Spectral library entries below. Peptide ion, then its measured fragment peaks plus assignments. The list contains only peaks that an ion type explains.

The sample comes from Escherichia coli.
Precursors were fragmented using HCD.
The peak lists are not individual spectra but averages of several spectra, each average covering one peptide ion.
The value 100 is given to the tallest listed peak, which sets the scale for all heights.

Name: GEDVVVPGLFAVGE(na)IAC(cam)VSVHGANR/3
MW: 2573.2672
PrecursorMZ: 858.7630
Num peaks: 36
102.055 6 imm. E
110.071 24 imm. H
120.081 20 imm. F
155.082 14 internal PG
159.077 16 a2
171.149 8 internal VV-CO
175.119 32 y1
187.072 29 b2
197.129 9 internal VP
199.144 11 internal VV
215.102 11 internal DV
268.166 14 internal PGL
277.644 6 y5^2
302.098 84 b3
314.171 9 internal DVV
373.172 32 a4
401.167 44 b4
415.234 5 internal PGLF
417.220 17 y4
472.240 15 a5
486.273 6 internal PGLFA
500.235 17 b5
554.282 16 y5
653.352 6 y6
740.382 20 y7
781.383 6 y15^2
839.453 8 y8
939.968 8 y18^2
979.488 9 y19-H2O^2
979.982 16 y19-NH3^2
988.493 100 y19^2
999.485 13 y9
1038.027 32 y20^2
1070.518 12 y10
1087.564 22 y21^2
1391.687 6 b14
Assignment confidence: high, 99%

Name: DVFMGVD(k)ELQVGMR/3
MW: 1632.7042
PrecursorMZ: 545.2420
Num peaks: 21
101.071 19 imm. Q
102.055 14 imm. E
104.053 17 imm. M
112.087 13 imm. R-NH3
120.081 95 imm. F
158.092 28 y1-NH3
175.119 100 y1
187.108 99 a2
215.103 12 b2
289.133 14 y2-NH3
346.154 22 y3-NH3
363.181 75 y3
462.250 79 y4
484.693 11 y8-NH3^2
571.255 15 y10^2
573.285 49 y5-NH3
590.310 45 y5
636.774 19 y11^2
703.394 16 y6
710.305 17 y12^2
802.272 27 b7
Assignment confidence: high, 99%

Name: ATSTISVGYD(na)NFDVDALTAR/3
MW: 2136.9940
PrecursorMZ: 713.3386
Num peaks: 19
120.081 82 imm. F
136.076 88 imm. Y
145.097 45 a2
155.082 36 b2-H2O
158.093 16 y1-NH3
173.092 48 b2
175.119 100 y1
242.114 20 b3-H2O
343.163 23 b4-H2O
347.206 17 y3
460.291 23 y4
531.325 92 y5
646.355 59 y6
739.826 21 y13^2
745.420 42 y7
832.879 49 y15^2
833.391 18 y15^2+i
860.451 17 y8
983.462 15 y18^2
Assignment confidence: high, 99%

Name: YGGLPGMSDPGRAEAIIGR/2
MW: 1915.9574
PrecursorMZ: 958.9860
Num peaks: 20
136.077 2 imm. Y
175.120 7 y1
232.141 2 y2
278.116 4 b3
314.174 2 internal EAI
511.797 2 y10-NH3^2
520.308 100 y10^2
529.349 4 y5
676.319 2 b7
729.427 2 y7
755.382 4 y15-NH3^2
763.356 2 b8
763.895 4 y15^2
878.376 17 b9
949.985 4 p-H2O^2
950.484 6 p-NH3^2
1022.583 5 y10-NH3
1039.608 35 y10
1388.649 3 b14
1509.760 3 y15-NH3
Assignment confidence: high, 99%

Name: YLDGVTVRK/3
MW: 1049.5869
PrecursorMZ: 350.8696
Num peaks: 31
74.061 3 y1^2
84.082 10 imm. K-NH3
86.097 50 imm. L/I
88.040 2 imm. D
129.103 16 y1-H2O
130.087 4 y1-NH3
136.076 100 imm. Y
145.061 2 internal DG-CO
147.113 8 y1
157.097 2 internal GV
173.056 3 internal DG
229.119 4 internal LD
249.160 21 a2
252.169 4 y4^2
258.146 2 internal GVT
272.125 2 internal DGV
277.155 2 b2
286.141 4 internal LDG
301.704 2 y5^2
303.214 3 y2
330.214 8 y6^2
378.723 2 y7-H2O^2
387.728 8 y7^2
402.284 6 y3
444.270 3 y8^2
485.321 1 y4-H2O
486.309 2 y4-NH3
503.331 30 y4
602.399 3 y5
659.421 9 y6
774.448 7 y7
Assignment confidence: high, 99%

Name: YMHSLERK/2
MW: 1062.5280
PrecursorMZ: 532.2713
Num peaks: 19
84.082 26 imm. K-NH3
86.098 26 imm. L/I
110.072 90 imm. H
129.103 37 y1-H2O
130.087 10 y1-NH3
136.076 22 imm. Y
147.113 17 y1
225.099 9 internal HS
267.118 39 a2
269.108 10 internal MH
376.216 33 y6-H2O^2
385.221 100 y6^2
414.163 9 b3-H2O
432.171 19 b3
450.742 19 y7^2
523.273 13 p-H2O^2
545.344 19 y4
632.375 66 y5
769.435 41 y6
Assignment confidence: high, 99%